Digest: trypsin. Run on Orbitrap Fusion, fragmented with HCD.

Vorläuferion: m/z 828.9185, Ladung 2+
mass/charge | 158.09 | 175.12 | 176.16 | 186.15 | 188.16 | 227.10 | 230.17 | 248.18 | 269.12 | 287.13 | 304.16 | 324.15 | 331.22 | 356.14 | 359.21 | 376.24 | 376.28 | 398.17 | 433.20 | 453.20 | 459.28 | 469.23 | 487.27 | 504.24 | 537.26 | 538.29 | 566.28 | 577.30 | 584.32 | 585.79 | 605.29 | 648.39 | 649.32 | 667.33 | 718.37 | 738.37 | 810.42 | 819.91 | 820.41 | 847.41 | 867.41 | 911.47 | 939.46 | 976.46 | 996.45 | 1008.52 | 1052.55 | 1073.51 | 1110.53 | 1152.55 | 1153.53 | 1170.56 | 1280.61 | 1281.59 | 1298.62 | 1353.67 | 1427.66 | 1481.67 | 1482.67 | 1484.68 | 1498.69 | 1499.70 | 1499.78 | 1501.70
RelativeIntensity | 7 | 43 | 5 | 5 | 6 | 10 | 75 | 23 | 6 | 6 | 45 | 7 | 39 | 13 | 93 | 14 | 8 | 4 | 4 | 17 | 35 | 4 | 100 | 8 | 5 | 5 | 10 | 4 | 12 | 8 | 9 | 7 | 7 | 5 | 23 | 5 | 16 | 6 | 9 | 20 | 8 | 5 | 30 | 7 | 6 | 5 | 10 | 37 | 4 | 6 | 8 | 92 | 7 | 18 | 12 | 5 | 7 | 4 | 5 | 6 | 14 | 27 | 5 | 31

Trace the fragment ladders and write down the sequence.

From precursor m/z 828.9185 and charge 2+, the neutral mass comes to 1655.822 Da.

In the y series, reading runs from the C-terminus and begins at water plus a proton (19.018):
y1 175.12: +156.10 = R
y2 304.16: +129.04 = E
y3 433.20: +129.04 = E
y4 504.24: +71.04 = A
y5 605.29: +101.05 = T
y6 718.37: +113.08 = L/I
y7 847.41: +129.04 = E
y8 976.46: +129.05 = E
y9 1073.51: +97.05 = P
y10 1170.56: +97.05 = P
y11 1298.62: +128.06 = Q
Last y ion to whole peptide (MH+): 358.21 = E with the terminal +229.16

Reading the b ions from the N-terminus, with a proton (1.007) as the start:
b1 359.21: +358.20 = E with the terminal +229.16
b2 487.27: +128.06 = Q
b3 584.32: +97.05 = P
b5 810.42: +226.10 = a gap (could be E + P, in either order)
b6 939.46: +129.04 = E
b7 1052.55: +113.09 = L/I
b 1353.67: +301.12 = a gap (could be D + W, in either order)
From the last b ion to the whole peptide (MH+, less water): 285.15 = a gap (could be E + R, or V + W, in either order)

The peptide comes out as (+229.16)-EQPPEELTAEER, calculated mass 1655.821 Da. The steps do not tell L from I, so the letters chosen there are not shown by the ladders.

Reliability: 0.99
Peaks accounted for: 158.09 (y1-NH3), 175.12 (y1), 227.10 (internal PE), 230.17 (whole tag), 287.13 (y2-NH3), 304.16 (y2), 324.15 (internal PPE), 331.22 (a1), 356.14 (internal PEE), 359.21 (b1), 433.20 (y3), 453.20 (internal PPEE), 459.28 (a2), 469.23 (internal PEEL), 487.27 (b2), 504.24 (y4), 537.26 (y9^2+), 566.28 (internal PPEEL), 584.32 (b3), 585.79 (y10^2+), 605.29 (y5), 667.33 (internal PPEELT), 718.37 (y6), 810.42 (b5), 819.91 (parent-H2O^2+), 820.41 (parent-NH3^2+), 847.41 (y7), 911.47 (a6), 939.46 (b6), 976.46 (y8), 1052.55 (b7), 1073.51 (y9), 1152.55 (y10-H2O), 1153.53 (y10-NH3), 1170.56 (y10), 1280.61 (y11-H2O), 1281.59 (y11-NH3), 1298.62 (y11), 1353.67 (b10)